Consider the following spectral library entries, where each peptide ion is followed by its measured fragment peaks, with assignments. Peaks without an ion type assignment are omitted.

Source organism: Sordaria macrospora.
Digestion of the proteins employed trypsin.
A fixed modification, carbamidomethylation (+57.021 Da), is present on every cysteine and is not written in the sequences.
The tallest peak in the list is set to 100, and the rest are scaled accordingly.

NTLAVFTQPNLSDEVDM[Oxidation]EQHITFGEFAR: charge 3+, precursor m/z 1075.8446
(230.113,7.4) [internal TQ]
(301.187,20.8) [a3]
(311.170,24.8) [b3-H2O]
(325.186,9.7) [internal PNL]
(329.182,59.8) [b3]
(382.210,10.7) [b4-H2O]
(383.193,9.6) [b4-NH3]
(393.224,15.2) [y3]
(400.219,93.6) [b4]
(481.278,12.3) [b5-H2O]
(482.266,10.9) [b5-NH3]
(499.287,29.8) [b5]
(527.244,13.2) [internal PNLSD]
(579.290,30.5) [y5]
(629.327,12.3) [b6-NH3]
(646.353,8.0) [b6]
(726.352,27.2) [y6]
(827.403,100.0) [y7]
(940.488,37.5) [y8]
(1077.551,20.7) [y9]
(1167.508,10.0) [y20-NH3^2]
(1176.053,21.5) [y20^2]
(1200.057,13.4) [b21^2]
(1205.613,12.0) [y10]
(1334.639,9.5) [y11]
(1417.682,29.6) [y12-CH4SO]
(1481.666,9.2) [y12]
(1596.688,8.0) [y13]
(2026.881,9.4) [y17]
(2139.971,8.4) [y18]
(2287.069,56.6) [y20-CH4SO]
(2462.089,67.1) [y21-NH3]
Chance of being right: 0.99

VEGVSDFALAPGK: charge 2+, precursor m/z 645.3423
(102.053,7.2) [imm(E)]
(120.080,1.7) [imm(F)]
(129.102,15.3) [y1-H2O]
(147.112,8.4) [y1]
(157.096,2.1) [internal GV]
(169.061,1.6) [internal EG-H2O]
(187.072,6.5) [internal EG]
(201.123,66.6) [a2]
(204.134,11.7) [y2]
(229.118,60.1) [b2]
(268.127,3.4) [b3-H2O]
(283.175,4.4) [y3-H2O]
(286.139,51.7) [b3]
(301.187,100.0) [y3]
(332.198,2.6) [internal FAL]
(334.138,2.9) [internal DFA]
(339.204,2.6) [internal LAPG]
(350.134,3.3) [internal SDF]
(354.214,2.3) [y4-H2O]
(357.213,16.8) [a4]
(372.224,40.2) [y4]
(385.206,5.1) [b4]
(403.235,1.7) [internal FALA]
(421.172,6.9) [internal SDFA]
(485.308,8.3) [y5]
(556.342,9.6) [y6]
(703.409,11.0) [y7]
(818.437,9.4) [y8]
(905.473,43.6) [y9]
(1004.532,2.9) [y10]
(1061.563,32.9) [y11]
(1190.602,6.1) [y12]
Chance of being right: 0.99